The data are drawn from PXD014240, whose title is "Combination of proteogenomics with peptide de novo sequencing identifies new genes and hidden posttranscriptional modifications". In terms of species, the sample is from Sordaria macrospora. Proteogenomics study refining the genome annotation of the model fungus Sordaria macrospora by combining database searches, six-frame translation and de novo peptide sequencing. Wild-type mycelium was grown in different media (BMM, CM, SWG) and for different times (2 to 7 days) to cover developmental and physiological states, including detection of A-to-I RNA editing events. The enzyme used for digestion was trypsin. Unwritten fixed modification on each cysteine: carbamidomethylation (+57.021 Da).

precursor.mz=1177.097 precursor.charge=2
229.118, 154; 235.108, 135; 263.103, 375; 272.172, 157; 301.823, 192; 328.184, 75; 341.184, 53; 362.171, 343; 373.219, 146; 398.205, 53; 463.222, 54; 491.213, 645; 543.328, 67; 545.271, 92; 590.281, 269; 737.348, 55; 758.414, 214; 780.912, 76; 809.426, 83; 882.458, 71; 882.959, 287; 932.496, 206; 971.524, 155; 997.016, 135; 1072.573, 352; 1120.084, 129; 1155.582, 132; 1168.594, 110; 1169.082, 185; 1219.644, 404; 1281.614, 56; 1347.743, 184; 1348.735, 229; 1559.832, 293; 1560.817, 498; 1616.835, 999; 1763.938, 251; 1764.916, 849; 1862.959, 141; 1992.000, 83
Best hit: DFVEVFGPDKFTNVTNGITPR (0.99)
Mods: none; Monoisotopic mass: 2352.1750 Da; Share of listed intensity explained: 65%; Cleavages seen: 14 of 20; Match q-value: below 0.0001; Taxon: Sordaria macrospora; Precursor neutral mass: 2352.179 Da
Peak labels: 1616.835: y15, 491.213: b4, 1219.644: y11, 263.103: b2, 1072.573: y10, 362.171: b3, 1559.832: y14, 590.281: b5, 1348.735: y12 M+1, 758.414: y7, 1347.743: y12, 272.172: y2, 971.524: y9, 229.118: VE internal, 373.219: y3, 1862.959: y17, 235.108: a2, 1168.594: precursor-NH3++, 1992.000: y18, 328.184: VEV internal, 882.458: y16++, 543.328: y5, 1281.614: b11, 737.348: b6, 463.222: a4, 341.184: PDK internal, 398.205: GPDK internal